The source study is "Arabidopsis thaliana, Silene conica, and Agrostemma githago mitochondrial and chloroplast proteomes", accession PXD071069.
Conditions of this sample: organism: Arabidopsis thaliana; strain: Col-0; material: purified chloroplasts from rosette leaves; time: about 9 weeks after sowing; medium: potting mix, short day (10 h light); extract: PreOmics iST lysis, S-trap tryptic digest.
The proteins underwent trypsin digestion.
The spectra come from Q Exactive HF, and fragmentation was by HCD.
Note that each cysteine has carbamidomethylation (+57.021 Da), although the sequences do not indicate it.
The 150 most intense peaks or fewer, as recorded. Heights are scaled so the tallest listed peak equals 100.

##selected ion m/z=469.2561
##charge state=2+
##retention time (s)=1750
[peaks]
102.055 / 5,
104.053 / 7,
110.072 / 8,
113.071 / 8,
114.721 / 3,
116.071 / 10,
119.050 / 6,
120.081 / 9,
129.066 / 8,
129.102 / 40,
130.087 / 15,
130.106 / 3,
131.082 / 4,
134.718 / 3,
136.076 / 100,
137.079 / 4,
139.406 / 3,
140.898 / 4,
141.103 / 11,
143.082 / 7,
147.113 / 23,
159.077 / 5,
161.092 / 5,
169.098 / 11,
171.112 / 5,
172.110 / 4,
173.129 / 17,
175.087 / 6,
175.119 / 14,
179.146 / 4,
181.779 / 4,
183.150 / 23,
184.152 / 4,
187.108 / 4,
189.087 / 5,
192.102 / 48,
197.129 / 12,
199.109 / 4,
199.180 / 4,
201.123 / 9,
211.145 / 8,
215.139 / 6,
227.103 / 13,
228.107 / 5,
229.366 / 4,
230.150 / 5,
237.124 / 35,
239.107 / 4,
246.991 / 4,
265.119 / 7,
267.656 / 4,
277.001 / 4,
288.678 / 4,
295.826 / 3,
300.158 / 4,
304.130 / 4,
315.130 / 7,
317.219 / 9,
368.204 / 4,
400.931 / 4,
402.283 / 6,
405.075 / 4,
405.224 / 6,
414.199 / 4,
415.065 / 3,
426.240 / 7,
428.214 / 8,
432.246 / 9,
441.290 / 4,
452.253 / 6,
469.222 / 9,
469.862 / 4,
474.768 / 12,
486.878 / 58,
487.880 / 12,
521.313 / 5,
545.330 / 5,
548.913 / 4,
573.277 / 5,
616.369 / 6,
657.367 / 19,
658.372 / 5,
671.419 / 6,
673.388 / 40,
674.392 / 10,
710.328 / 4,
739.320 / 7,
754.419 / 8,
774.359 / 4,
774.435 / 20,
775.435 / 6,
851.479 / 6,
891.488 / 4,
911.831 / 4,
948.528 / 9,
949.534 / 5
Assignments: 129.102: y1-H2O | 130.087: y1-NH3 | 130.106: y1-H2O isotope | 136.076: immonium Y | 137.079: immonium Y isotope | 147.113: y1 | 237.124: a2 | 265.119: b2 | 300.158: int. AID | 304.130: b3-H2O | 317.219: y3 | 432.246: y4 | 545.330: y5 | 616.369: y6 | 673.388: y7 | 674.392: y7 isotope | 774.435: y8 | 775.435: y8 isotope
Suggested sequence: YTGAIDAVK, very likely
PTMs: none | Chemical formula: C42H68N10O14 | Calculated mass: 936.4916 Da | Intensity explained: 36% | Bonds covered: 7 of 8 | Neutral mass: 936.498 Da | Order taken from the database: A7-V8